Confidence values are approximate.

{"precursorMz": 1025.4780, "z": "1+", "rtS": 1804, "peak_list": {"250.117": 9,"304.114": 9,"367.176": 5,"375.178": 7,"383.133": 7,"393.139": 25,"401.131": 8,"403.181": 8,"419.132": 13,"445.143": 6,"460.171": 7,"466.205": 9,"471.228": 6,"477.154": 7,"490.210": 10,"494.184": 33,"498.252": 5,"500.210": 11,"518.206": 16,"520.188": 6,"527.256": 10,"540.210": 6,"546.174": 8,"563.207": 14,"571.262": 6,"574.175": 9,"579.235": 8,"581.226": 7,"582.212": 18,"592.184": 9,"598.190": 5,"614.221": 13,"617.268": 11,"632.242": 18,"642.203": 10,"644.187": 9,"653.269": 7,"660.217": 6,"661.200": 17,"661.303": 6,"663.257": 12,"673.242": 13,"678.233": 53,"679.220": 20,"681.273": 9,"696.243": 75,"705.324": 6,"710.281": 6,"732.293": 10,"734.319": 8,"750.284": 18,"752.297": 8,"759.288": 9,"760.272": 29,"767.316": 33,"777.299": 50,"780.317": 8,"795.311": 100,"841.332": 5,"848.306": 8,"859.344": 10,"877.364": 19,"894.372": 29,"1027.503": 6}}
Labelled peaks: 393.139 = b_3 +NYD, 494.184 = b_4 +T, 581.226 = b_5 +S, 696.243 = b_6 +D, 795.311 = b_7 +V, 894.372 = b_8 +V, 477.154 = b_4-NH3, 563.207 = b_5-H2O, 678.233 = b_6-H2O, 679.220 = b_6-NH3, 777.299 = b_7-H2O, 877.364 = b_8-NH3, 250.117 = a_2, 767.316 = a_7, 304.114 = int. DTS, 403.181 = int. TSDV, 419.132 = int. DTSD
Suggested sequence: NYDTSDVVL (confidence 0.99)
Elemental formula: C44H68N10O18
Theoretical neutral mass: 1024.4713 Da
Error: -0.6 ppm
Share of listed intensity explained: 53%
Bond coverage: 6 of 8
Organism: Homo sapiens

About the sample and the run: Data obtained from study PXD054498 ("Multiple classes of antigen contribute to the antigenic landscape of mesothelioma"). The sample was taken from Homo sapiens. The sample: material: pleural effusion cells; clinical group: epithelioid malignant pleural mesothelioma; extract: HLA class I peptides (W6/32 immunoprecipitation). The peptides were measured without protease digestion. Instrument: Bruker Daltonics timsTOF series.